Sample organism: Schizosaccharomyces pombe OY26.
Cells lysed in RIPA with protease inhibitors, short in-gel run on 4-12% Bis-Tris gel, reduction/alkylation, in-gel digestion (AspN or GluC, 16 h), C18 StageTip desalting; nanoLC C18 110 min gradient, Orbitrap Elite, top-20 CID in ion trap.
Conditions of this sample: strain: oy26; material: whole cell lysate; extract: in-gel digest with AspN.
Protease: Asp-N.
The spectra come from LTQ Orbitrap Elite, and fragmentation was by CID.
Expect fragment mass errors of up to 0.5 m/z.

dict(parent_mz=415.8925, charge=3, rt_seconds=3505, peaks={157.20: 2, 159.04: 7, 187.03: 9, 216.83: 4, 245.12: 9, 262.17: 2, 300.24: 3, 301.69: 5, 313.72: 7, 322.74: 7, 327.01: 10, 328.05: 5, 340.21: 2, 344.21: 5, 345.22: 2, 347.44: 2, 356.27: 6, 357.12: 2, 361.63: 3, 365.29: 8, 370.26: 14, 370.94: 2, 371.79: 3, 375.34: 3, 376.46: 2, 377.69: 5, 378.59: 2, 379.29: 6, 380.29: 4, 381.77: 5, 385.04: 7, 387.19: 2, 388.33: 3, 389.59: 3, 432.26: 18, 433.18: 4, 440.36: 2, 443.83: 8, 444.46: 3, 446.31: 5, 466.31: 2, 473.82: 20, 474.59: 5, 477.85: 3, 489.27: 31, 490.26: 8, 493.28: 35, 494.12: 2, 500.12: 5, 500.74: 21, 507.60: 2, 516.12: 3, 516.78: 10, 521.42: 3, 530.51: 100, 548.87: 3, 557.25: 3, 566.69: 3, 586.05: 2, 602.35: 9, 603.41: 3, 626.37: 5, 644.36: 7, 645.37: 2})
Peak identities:
187.03	b2
245.12	y5++
300.24	b3
370.26	b7-H2O++
432.26	y4
433.18	y4 isotope
473.82	y9++
489.27	y5
490.26	y5 isotope
530.51	y10++
602.35	y6
603.41	y6 isotope
644.36	b6
645.37	b6 isotope
Best candidate: DAIRTSLGPKGM, firm
Modified residues: none | Molecular formula: C52H92N16O17S | Precursor error: +0.8 ppm | Intensity explained: 48% | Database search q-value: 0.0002 | Protein's organism: Schizosaccharomyces pombe | Precursor neutral mass: 1244.656 Da | Order taken from the database: D1-A2, R4-S6, P9-M12